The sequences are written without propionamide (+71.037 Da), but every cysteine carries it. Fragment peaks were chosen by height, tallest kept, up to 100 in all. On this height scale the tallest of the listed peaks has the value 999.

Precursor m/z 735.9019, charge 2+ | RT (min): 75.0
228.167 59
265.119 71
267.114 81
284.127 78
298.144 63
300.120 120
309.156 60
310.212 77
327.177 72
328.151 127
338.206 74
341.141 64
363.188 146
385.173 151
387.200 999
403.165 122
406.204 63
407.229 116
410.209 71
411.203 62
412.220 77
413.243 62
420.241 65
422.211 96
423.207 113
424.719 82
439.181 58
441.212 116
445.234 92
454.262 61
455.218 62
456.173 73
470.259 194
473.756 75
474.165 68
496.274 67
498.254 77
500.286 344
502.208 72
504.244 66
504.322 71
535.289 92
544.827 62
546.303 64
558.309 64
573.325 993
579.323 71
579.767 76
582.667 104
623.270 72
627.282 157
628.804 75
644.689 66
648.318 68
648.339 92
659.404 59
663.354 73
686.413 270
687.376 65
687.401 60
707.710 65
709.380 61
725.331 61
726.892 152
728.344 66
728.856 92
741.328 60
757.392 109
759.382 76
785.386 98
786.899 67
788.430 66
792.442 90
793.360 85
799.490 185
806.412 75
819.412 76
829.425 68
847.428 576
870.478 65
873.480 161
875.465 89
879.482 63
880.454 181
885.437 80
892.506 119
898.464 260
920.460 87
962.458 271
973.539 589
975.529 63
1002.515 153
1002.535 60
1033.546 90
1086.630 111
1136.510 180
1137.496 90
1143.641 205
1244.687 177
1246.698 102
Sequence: PETGLCLLPLTDK
Confidence: 0.99
Modified residues: only the fixed ones; Molecular formula: C65H111N15O21S; Precursor error: +6.3 ppm; Share of listed intensity explained: 33%; Cleavages seen: 9 of 12; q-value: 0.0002; Source protein: Plectin (PLEC, Q15149); Termini: one end was not made by the enzyme
Peak assignments: {"y3+": 363.188, "y5+": 573.325, "y6+": 686.413, "y7+": 799.490, "y8+": 973.539, "y9+": 1086.630, "y10+": 1143.641, "y11+": 1244.687, "y12++": 687.376, "b3+": 328.151, "b4+": 385.173, "b5+": 498.254, "b7+": 785.386, "b8+": 898.464, "b8-H2O+": 880.454, "a5+": 470.259, "a7+": 757.392, "a8+": 870.478, "prec-H2O++": 726.892}

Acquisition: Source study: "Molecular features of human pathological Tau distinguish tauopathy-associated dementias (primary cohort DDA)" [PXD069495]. Sampled organism(s): Homo sapiens. Experimental condition: material: cerebral cortex; clinical group: Alzheimer disease; extract: sarkosyl-insoluble fraction. Enzyme: trypsin. Tandem mass spectra were obtained on timsTOF Pro.